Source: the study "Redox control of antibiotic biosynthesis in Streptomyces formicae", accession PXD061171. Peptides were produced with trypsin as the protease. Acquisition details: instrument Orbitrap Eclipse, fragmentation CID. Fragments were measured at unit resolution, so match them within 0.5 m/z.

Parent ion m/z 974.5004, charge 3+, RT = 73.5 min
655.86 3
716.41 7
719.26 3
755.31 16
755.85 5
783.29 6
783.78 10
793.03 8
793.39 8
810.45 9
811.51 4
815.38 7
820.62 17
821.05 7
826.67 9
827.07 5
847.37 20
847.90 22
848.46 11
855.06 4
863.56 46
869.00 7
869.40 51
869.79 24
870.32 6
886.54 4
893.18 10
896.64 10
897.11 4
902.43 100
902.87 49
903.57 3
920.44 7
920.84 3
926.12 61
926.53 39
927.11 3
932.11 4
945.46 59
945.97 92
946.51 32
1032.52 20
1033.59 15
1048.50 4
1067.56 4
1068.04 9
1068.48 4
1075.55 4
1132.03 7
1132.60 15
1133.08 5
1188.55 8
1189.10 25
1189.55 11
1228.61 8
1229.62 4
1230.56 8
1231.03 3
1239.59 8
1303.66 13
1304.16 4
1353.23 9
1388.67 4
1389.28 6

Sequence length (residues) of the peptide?
A total of 24 residues.

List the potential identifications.
* (tmtpro)-VYAGDQHPHGAQQPVPFEITQVAQ - almost certain, 99%

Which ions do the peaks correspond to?
755.31 is b18³⁺; 783.78 is b12²⁺; 810.45 is b5; 811.51 is b5 13C; 826.67 is b20³⁺; 847.90 is b13²⁺; 869.40 is b21³⁺; 902.43 is b22³⁺; 920.44 is b6-H2O; 926.12 is b23³⁺; 945.97 is b15²⁺; 1032.52 is y9; 1033.59 is y9 13C; 1068.04 is b17²⁺; 1075.55 is b7; 1132.03 is b18²⁺; 1189.10 is b19²⁺; 1228.61 is y11; 1229.62 is y11 13C; 1303.66 is b21²⁺

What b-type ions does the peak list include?
b5, b7, b12, b13, b15, b17, b18, b19, b20, b21, b22 and b23.

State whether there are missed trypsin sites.
There are none.

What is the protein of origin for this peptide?
Large ribosomal subunit protein uL13 (rplM, A0A291QEI3), residues 124 to 147.